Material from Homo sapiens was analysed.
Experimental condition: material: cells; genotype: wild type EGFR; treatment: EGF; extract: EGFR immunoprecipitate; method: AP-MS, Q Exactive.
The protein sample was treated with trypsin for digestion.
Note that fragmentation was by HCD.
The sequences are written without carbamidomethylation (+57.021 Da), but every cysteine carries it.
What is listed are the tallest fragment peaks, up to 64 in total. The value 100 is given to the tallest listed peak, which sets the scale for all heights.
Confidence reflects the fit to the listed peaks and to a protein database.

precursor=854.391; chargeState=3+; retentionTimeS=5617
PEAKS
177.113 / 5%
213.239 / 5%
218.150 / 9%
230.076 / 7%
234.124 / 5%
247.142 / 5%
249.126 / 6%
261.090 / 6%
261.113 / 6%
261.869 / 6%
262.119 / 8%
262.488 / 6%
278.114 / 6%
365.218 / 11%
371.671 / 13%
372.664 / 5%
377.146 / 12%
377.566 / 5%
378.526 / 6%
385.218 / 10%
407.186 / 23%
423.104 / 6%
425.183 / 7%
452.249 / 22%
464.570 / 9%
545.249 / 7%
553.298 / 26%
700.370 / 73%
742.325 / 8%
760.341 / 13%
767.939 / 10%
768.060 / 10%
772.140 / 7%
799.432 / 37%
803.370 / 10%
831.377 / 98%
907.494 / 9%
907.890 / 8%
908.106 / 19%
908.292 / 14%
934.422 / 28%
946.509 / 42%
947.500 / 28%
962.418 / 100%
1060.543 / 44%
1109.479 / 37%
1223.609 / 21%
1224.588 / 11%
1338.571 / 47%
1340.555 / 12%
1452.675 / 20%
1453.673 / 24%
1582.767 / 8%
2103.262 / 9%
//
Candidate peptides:
1. RLDCQSAMFNDYNFVFTSFAK, probability 0.99
Chemical formula: C115H165N29O34S2
Cleavages seen: 15 of 20
From protein: S-adenosylmethionine decarboxylase proenzyme (AMD1, P17707)
Location: 307-327
Residues the ladder does not order: R1-D3, Q5-S6, N10-D11, A20-K21
Peak assignments:
- y(2), 218.150
- internal ND, 230.076
- internal FN-CO, 234.124
- internal FV, 247.142
- internal FN, 262.119
- internal YN, 278.114
- y(3), 365.218
- b(6)-H2O^2, 371.671
- internal FND, 377.146
- b(3), 385.218
- b(7)-H2O^2, 407.186
- internal YNF, 425.183
- y(4), 452.249
- b(4), 545.249
- y(5), 553.298
- y(6), 700.370
- b(6)-H2O, 742.325
- b(6), 760.341
- y(7), 799.432
- b(7), 831.377
- a(8), 934.422
- y(8), 946.509
- b(8), 962.418
- y(9), 1060.543
- b(9), 1109.479
- y(10), 1223.609
- b(11), 1338.571
- y(12), 1452.675
- y(12)+i, 1453.673